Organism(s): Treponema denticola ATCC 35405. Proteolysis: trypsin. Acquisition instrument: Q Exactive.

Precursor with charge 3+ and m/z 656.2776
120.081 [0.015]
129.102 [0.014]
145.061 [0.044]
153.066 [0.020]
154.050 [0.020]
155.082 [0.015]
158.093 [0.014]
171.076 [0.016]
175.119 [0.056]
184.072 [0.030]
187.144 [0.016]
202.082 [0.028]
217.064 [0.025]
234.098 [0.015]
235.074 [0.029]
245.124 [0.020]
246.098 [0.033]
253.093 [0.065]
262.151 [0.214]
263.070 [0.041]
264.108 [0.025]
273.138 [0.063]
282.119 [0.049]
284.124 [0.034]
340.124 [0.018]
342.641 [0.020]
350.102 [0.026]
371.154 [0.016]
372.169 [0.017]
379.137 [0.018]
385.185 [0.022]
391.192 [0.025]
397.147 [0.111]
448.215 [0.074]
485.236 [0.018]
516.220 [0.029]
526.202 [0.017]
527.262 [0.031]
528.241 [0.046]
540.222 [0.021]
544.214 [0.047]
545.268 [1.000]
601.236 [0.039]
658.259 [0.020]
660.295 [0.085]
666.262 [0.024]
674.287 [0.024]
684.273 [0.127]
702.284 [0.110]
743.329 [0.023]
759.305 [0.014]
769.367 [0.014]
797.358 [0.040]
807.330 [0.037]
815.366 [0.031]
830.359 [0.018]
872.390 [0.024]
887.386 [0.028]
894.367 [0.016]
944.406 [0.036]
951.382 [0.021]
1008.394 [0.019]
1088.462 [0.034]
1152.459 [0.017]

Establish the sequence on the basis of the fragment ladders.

The precursor ion at m/z 656.2776 carries charge 3+, so its neutral mass is 1965.811 Da.

The y series goes from the C-terminus, and its starting value is water plus a proton (19.018):
y1 175.119: +156.101 = R
y2 262.151: +87.032 = S
y3 391.192: +129.041 = E
y4 448.215: +57.023 = G
y5 545.268: +97.053 = P
y6 660.295: +115.027 = D
y7 807.330: +147.035 = M(+15.99)
y8 894.367: +87.037 = S
y9 951.382: +57.015 = G
y 1152.459: +201.077 = a gap that could be N + S
Last y ion to whole peptide (MH+): 814.36 = an unresolved gap

The b ladder begins at 1.007 (a proton) and is read from the N-terminus:
b2 145.061: +144.054 = a gap that could be G + S
b3 282.119: +137.058 = H
b4 397.147: +115.028 = D
b5 544.214: +147.067 = F
b6 601.236: +57.022 = G
b7 702.284: +101.048 = T
b8 815.366: +113.082 = L/I
b9 872.390: +57.024 = G

Between the cleavages of b 872.390 and y 951.382, by the precursor mass: 144.05 = a gap that could be G + S

Reading, N- to C-terminus: [gap 144.054]HDFGTLG[gap 144.05]GSM[+15.9949]DPGESR (unresolved stretches are given as masses). Each L may be isoleucine.

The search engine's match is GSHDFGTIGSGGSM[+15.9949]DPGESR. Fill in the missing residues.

GS weighs 144.053, for the gap of 144.054.
SG weighs 144.053, for the gap of 144.05.
The whole peptide comes to 1965.812 Da, against 1965.811 measured.

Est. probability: 0.99
Marked peaks: y1 (175.12); y2 (262.15); y3 (391.19); y4 (448.22); y5 (545.27); y5++ (273.14); y6 (660.30); y7 (807.33); y8 (894.37); y9 (951.38); y12 (1152.46); b2 (145.06); b3 (282.12); b4 (397.15); b5 (544.21); b6 (601.24); b7 (702.28); b8 (815.37); b9 (872.39); y1-NH3 (158.09); y2-NH3 (245.12); y5-H2O (527.26); y5-NH3 (528.24); y7-CH4SO (743.33); y8-CH4SO (830.36); y9-CH4SO (887.39); y10-CH4SO (944.41); y12-CH4SO (1088.46); b3-H2O (264.11); b4-H2O (379.14); b5-H2O (526.20); b7-H2O (684.27); b7-H2O++ (342.64); b8-H2O (797.36); a5 (516.22); a7 (674.29); int PG (155.08); int GSG-H2O (184.07); int GSG (202.08); int SM[+15.9949]-H2O (217.06); int SM[+15.9949] (235.07); int HD (253.09); int M[+15.9949]D (263.07); int PGE (284.12); int SHD (340.12); int SM[+15.9949]D (350.10); int PGES (371.15); immonium F (120.08)